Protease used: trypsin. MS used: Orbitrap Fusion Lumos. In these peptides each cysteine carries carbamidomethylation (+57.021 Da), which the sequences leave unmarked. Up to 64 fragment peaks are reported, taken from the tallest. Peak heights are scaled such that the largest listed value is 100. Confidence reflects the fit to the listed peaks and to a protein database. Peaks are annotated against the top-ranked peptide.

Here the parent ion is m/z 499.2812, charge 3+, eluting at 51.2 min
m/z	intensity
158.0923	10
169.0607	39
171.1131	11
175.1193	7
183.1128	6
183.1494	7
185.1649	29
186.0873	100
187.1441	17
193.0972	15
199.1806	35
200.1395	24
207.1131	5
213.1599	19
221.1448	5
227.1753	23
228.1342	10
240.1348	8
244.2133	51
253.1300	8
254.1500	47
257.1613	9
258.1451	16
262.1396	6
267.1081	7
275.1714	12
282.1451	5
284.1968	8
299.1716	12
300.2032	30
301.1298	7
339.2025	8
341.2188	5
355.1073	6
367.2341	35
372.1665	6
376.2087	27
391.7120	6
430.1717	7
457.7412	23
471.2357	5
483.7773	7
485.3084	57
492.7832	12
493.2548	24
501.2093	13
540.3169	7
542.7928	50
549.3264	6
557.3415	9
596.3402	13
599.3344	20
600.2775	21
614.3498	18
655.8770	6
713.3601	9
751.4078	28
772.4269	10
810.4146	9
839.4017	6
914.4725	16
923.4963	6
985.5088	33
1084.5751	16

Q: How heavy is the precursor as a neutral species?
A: 1494.822 Da [(m/z − 1.00728) × 3].

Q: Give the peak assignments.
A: {"y2+": 275.1714, "y4+": 485.3084, "y5+": 614.3498, "y6+": 751.4078, "y6++": 376.2087, "y7+": 914.4725, "y7++": 457.7412, "y8+": 985.5088, "y8++": 493.2548, "y9+": 1084.5751, "y9++": 542.7928, "y10++": 599.3344, "y11++": 655.8770, "b2+": 186.0873, "b3+": 299.1716, "y2-H2O+": 257.1613, "y2-NH3+": 258.1451, "y5-H2O+": 596.3402, "b2-NH3+": 169.0607, "b3-NH3+": 282.1451, "a2+": 158.0923, "int(VA)": 171.1131, "int(IV-CO)": 185.1649, "int(II-CO)": 199.1806, "int(NI-CO)": 200.1395, "int(IV)": 213.1599, "int(II)": 227.1753, "int(NI)": 228.1342, "int(HE)": 267.1081, "int(IVA)": 284.1968, "int(YH)": 301.1298, "int(PLQ)": 339.2025, "int(NII)": 341.2188, "int(AYH)": 372.1665, "int(YHE)": 430.1717, "int(VAYH)": 471.2357, "int(AYHE)": 501.2093}

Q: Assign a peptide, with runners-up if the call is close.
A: ANIIVAYHEPLQK - 0.99

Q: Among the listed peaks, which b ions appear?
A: b2 and b3.

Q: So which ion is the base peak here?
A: Assignment for m/z 186.0873: b2+, i.e. the first 2 residues (AN), charge 1+.